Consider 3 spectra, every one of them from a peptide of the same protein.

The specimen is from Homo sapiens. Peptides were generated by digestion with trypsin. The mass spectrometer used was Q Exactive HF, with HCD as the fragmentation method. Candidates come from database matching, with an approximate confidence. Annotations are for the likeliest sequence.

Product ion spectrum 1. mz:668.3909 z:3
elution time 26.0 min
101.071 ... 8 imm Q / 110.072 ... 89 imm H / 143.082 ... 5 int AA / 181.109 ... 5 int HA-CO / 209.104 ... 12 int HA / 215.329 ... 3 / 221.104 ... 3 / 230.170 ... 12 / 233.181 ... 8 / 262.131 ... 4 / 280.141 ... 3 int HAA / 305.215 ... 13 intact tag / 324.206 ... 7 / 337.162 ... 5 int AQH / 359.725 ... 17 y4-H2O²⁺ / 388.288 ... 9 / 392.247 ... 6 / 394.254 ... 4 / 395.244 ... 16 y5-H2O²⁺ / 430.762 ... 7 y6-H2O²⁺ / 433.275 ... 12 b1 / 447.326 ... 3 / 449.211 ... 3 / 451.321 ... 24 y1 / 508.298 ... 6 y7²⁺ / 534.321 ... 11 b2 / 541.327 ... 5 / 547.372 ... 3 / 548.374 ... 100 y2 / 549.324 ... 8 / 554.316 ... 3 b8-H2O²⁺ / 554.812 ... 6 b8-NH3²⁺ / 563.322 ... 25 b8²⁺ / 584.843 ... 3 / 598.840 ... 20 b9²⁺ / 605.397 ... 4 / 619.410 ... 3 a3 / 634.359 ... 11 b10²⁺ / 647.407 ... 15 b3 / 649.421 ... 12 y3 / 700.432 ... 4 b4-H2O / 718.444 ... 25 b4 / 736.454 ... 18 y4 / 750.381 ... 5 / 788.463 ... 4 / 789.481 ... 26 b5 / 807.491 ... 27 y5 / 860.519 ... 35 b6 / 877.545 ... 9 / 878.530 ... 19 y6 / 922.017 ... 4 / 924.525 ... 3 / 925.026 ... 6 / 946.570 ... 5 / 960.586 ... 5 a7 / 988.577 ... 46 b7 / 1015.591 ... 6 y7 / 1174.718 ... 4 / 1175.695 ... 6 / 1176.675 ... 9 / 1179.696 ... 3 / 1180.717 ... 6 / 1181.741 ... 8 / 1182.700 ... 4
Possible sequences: {"(tmtpro)-QTIAAAQHAASTPK(tmtpro)": "99%"}

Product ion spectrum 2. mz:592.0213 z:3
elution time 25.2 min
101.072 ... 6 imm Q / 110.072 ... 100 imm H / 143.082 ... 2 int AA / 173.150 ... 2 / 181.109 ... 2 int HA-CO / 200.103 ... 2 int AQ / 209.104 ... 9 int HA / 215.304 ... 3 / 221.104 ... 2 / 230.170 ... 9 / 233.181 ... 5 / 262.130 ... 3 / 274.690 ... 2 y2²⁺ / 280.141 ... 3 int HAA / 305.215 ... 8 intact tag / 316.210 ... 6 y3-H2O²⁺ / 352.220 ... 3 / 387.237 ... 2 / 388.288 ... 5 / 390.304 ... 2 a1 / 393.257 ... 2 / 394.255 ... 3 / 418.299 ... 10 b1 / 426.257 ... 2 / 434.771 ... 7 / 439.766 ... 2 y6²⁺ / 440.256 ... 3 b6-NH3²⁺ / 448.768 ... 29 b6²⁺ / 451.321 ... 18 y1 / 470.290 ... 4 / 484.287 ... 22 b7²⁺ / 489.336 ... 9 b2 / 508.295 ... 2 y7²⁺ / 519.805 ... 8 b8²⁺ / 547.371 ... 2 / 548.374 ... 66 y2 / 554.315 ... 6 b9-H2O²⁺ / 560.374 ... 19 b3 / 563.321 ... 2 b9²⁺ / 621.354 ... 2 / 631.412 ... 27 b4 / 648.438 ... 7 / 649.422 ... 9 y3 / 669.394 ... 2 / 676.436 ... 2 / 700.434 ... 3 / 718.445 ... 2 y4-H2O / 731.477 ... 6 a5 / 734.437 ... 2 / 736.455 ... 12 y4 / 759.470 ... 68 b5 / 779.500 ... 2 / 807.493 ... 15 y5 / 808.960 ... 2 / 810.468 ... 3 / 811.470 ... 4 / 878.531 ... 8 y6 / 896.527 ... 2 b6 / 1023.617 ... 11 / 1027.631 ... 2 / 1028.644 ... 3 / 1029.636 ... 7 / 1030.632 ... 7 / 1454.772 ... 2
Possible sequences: {"(tmtpro)-IAAAQHAASTPK(tmtpro)": "99%"}

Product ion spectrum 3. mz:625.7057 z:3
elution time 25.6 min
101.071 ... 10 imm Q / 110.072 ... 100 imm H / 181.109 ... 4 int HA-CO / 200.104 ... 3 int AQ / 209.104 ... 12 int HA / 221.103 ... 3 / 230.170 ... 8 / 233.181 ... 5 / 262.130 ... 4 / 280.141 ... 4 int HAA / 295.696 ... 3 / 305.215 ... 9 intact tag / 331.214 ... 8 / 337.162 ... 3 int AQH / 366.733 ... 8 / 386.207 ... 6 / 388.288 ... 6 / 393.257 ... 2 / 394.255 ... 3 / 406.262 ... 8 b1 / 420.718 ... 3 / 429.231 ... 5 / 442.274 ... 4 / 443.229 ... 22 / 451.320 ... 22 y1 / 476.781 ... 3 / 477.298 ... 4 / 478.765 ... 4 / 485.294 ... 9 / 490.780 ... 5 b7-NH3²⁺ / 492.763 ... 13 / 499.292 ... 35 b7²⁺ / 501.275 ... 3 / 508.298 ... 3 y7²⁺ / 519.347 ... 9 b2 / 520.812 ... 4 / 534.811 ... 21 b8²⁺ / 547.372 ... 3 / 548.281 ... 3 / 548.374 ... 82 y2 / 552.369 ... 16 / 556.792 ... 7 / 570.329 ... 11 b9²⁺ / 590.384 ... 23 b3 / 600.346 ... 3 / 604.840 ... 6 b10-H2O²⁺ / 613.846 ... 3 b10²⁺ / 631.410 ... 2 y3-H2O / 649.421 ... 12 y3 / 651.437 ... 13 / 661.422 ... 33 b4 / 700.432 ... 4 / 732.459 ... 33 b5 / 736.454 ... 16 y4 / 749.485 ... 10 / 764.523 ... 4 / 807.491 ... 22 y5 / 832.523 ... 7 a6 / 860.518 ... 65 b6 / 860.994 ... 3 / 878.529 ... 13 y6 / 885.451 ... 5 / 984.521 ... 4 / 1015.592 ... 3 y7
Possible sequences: {"(tmtpro)-TIAAAQHAASTPK(tmtpro)": "99%"}

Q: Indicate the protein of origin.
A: Talin-1 (TLN1, Q9Y490).